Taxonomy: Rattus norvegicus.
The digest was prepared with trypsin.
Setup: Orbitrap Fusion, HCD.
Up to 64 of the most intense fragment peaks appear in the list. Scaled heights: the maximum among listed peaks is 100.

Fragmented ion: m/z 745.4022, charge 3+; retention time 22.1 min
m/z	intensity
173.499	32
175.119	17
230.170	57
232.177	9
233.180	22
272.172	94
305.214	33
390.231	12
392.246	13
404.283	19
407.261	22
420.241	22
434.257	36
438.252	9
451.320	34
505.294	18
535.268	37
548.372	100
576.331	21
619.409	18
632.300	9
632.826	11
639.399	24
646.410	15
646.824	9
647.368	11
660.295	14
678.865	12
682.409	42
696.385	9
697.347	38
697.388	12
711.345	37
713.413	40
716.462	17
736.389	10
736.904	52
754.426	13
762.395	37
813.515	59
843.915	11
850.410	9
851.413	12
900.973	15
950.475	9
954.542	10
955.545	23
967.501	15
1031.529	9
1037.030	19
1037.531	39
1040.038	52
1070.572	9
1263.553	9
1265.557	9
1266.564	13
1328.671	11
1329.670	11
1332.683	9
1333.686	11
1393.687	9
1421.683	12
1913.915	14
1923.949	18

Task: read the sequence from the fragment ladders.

At charge 3+, a precursor m/z of 745.4022 gives a neutral mass of 2233.185 Da.

y ladder, starting at 19.018 for water plus a proton, read from the C-terminus:
y1 451.320: +432.302 = K(+304.21)
y2 548.372: +97.052 = P
y3 619.409: +71.037 = A
y4 716.462: +97.053 = P
y5 813.515: +97.053 = P
MH+ exceeds the last y ion by 1420.68, corresponding to an unread stretch

b series, read from the N-terminus, starting from a proton (1.007):
b1 434.257: +433.250 = E with the terminal +304.21
b2 505.294: +71.037 = A
b3 576.331: +71.037 = A
b4 647.368: +71.037 = A
b5 762.395: +115.027 = D
b7 950.475: +188.080 = a gap that fits G + M, or S + T (order open)
b? 1421.683: +471.208 = an unread stretch

Reading, N- to C-terminus: (tmtpro)-EAAAD[gap 188.080][gap 471.208]PPAPK(tmtpro) (unresolved stretches are given as masses).

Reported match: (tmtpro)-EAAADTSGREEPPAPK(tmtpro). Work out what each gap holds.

188.080: TS, 188.080 by calculation
471.208: GREE, 471.208 by calculation
Peptide mass: 2233.184 Da (calculated).

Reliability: secure
Peak labels:
305.214 whole tag
407.261 y5++
434.257 b1
451.320 y1
505.294 b2
548.372 y2
576.331 b3
619.409 y3
646.824 b10++
647.368 b4
711.345 b11++
716.462 y4
736.904 y11++
762.395 b5
813.515 y5
843.915 b14++
900.973 y15++
950.475 b7
1393.687 a11
1421.683 b11